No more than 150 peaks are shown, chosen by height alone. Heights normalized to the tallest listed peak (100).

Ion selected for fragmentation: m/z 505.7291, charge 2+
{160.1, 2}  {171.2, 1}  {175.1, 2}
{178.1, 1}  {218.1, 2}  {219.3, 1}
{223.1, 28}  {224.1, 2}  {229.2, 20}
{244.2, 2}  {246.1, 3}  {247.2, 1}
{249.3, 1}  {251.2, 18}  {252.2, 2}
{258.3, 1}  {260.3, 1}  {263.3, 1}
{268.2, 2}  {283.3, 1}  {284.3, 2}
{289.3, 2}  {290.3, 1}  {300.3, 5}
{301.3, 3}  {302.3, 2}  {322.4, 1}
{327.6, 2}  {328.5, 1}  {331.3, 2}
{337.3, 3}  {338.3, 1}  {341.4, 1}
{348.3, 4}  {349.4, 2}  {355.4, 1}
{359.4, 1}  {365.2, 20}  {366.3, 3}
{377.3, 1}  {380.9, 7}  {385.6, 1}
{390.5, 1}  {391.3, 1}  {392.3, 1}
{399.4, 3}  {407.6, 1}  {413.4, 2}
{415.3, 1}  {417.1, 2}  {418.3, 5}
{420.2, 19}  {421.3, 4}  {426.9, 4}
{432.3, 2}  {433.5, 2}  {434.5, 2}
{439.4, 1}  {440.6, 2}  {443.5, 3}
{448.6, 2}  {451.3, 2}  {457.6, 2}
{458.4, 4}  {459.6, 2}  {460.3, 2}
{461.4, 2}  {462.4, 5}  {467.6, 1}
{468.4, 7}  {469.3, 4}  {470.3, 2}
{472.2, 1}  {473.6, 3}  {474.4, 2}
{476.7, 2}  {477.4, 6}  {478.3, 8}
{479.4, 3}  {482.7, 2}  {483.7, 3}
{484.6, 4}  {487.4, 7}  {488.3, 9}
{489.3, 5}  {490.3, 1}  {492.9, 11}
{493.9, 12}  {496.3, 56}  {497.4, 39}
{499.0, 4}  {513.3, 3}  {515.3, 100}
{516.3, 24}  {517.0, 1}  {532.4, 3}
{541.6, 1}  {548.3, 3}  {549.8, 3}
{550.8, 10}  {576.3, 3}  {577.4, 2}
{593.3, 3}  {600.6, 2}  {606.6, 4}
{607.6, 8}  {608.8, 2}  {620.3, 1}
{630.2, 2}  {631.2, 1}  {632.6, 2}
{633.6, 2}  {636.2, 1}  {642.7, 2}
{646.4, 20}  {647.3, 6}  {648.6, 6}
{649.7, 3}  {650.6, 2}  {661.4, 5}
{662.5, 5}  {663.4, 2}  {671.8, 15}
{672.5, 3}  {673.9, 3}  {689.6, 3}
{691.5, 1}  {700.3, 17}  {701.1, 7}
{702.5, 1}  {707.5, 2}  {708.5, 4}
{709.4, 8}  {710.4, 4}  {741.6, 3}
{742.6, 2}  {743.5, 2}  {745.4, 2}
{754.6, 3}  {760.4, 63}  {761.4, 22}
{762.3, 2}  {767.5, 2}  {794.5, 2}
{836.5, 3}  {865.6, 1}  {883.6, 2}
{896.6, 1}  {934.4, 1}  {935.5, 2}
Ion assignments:
y1 +R 175.1
y3 +GW 418.3
y4 +P 515.3
y5 +M 646.4
y6 +N 760.4
b2 +SY 251.2
b3 +N 365.2
b4 +M 496.3
b5 +P 593.3
b4-H2O 478.3
b5-NH3 576.3
a2 223.1
b3 M+1 366.3
b4-H2O M+1 479.4
y4 M+1 516.3
y5 M+1 647.3
y6 M+1 761.4
Shortlist:
1) SYNMPGWR: near certain, 98%
Modifications: none; Chemical formula: C45H63N13O12S; Calculated mass: 1009.4440 Da; Mass error: -0.3 ppm; Matched intensity: 45%; Bond coverage: 5 of 7; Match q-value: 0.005; Observed mass: 1009.444 Da

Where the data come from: Species listed for the study: Bathymodiolus thermophilus and Bathymodiolus azoricus. The sample: material: gill tissue. Peptides were produced with trypsin as the protease. MS2 resolution: low (0.5 m/z tolerance).